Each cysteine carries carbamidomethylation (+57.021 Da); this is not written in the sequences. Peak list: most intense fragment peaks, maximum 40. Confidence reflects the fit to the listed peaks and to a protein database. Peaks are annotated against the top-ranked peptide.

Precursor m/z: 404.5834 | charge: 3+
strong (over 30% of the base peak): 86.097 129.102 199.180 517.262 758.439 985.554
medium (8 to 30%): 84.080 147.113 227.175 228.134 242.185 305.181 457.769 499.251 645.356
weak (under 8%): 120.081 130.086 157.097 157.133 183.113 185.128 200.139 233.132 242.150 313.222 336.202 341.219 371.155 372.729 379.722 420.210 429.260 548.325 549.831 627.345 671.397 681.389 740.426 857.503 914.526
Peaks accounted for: 147.113: y1 +K, 305.181: y3 +GT, 420.210: y4 +D, 517.262: y5 +P, 645.356: y6 +K, 758.439: y7 +L, 379.722: y7^2+, 857.503: y8 +V, 429.260: y8^2+, 914.526: y9 +G, 457.769: y9^2+, 985.554: y10 +A, 549.831: y11^2+ +L, 227.175: b2 +LL, 129.102: y1-H2O, 130.086: y1-NH3, 499.251: y5-H2O, 627.345: y6-H2O, 740.426: y7-H2O, 199.180: a2, 157.097: internal GV, 157.133: internal LA-CO, 185.128: internal LA, 228.134: internal AGV, 242.150: internal LAG, 242.185: internal LK, 341.219: internal LAGV, 371.155: internal PDGT, 84.080: Imm-K-NH3, 86.097: Imm-L/I
Suggested sequence: LLAGVLKPDGTK
Confidence in the match: 99%
Runners-up: -
Mods: none
Chemical formula: C55H98N14O16
Mass error: -0.1 ppm
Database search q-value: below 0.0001
Protein: ABC transporter domain-containing protein (SMACR_02792, A0A8S8ZVH1)
Protein positions: 296-307
Protein's organism: Sordaria macrospora
Measured neutral mass: 1210.728 Da
Order not shown by the fragments: G10-T11

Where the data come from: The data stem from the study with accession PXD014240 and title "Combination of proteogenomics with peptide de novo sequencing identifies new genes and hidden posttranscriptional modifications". The material is from Sordaria macrospora. Sample details: strain: R19027 (wild type); genotype: wild type; genome: PRJNA391581; material: mycelium; time: 7 days; medium: BMM liquid medium; method: trypsin digestion, pH 8. Enzyme: trypsin.